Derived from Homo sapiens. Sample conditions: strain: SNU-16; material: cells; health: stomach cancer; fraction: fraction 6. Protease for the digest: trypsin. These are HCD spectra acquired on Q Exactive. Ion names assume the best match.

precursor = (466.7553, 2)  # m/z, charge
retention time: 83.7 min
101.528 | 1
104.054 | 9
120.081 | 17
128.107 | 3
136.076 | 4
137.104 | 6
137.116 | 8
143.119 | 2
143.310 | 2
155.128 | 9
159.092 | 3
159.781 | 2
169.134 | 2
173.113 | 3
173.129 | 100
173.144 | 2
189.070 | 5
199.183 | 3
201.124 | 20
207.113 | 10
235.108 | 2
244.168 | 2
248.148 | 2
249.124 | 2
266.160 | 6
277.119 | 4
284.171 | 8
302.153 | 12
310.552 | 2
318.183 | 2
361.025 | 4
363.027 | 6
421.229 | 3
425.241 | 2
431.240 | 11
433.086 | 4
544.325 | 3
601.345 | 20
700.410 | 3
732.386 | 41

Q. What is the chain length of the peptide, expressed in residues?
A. Peptide length = 8 residues.

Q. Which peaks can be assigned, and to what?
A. {"155.128": "y(1)", "284.171": "y(2)", "431.240": "y(3)", "544.325": "y(4)", "732.386": "y(6)", "201.124": "b(2)", "137.116": "y(1)-H2O", "266.160": "y(2)-H2O", "173.129": "a(2)", "189.070": "internal GM", "249.124": "internal FE-CO", "277.119": "internal FE", "302.153": "internal LGM", "104.054": "M immonium", "120.081": "F immonium"}

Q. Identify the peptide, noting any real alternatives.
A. SLGMIFEK(+8.01) (probable)

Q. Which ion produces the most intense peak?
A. The signal at m/z 173.129 corresponds to a(2), namely the first 2 residues (SL), charge 1+, minus CO.